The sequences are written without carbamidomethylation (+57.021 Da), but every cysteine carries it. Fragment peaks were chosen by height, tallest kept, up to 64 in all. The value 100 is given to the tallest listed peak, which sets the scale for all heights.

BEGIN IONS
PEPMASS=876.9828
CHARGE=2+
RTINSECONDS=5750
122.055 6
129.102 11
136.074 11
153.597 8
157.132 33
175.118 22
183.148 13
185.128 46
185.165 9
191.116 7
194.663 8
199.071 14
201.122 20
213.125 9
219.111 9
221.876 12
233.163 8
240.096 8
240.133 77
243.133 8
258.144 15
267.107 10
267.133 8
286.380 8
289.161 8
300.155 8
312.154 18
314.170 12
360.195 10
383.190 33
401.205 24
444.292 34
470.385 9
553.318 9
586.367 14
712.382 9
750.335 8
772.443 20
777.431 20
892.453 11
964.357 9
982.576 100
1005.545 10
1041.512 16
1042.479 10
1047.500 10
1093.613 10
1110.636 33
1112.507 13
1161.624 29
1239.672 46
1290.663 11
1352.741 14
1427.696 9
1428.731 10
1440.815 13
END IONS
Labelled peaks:
a_2: 157.132
y_1: 175.118
b_2: 185.128
internal SI: 201.122
internal LE: 243.133
y_3: 289.161
b_3: 314.170
y_4: 360.195
b_4-H2O: 383.190
b_4: 401.205
y_6: 586.367
y_7: 772.443
y_9: 982.576
y_10-NH3: 1093.613
y_10: 1110.636
y_11: 1239.672
Candidate sequences:
1. ALESIEQPIWLIAGGR	very strong
Molecular formula: C80H129N21O23
Theoretical neutral mass: 1751.9570 Da
Explained intensity: 45%
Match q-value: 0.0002
Protein's organism: Nitrospira moscoviensis
Observed mass: 1751.951 Da

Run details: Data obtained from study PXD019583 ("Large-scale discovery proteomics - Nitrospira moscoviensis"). Sampled organism(s): Nitrospira moscoviensis. Sample conditions: run type: fraction series; strain: M-1; genome: NZ_CP011801.1; material: cells; medium: NOB mineral salts medium with nitrite; setting: membrane bioreactor, steady state; extract: soluble protein fraction, high pH reversed-phase fractionated; fraction: high pH fraction 7. Enzyme used for proteolysis: trypsin. The measurements were made on Q Exactive.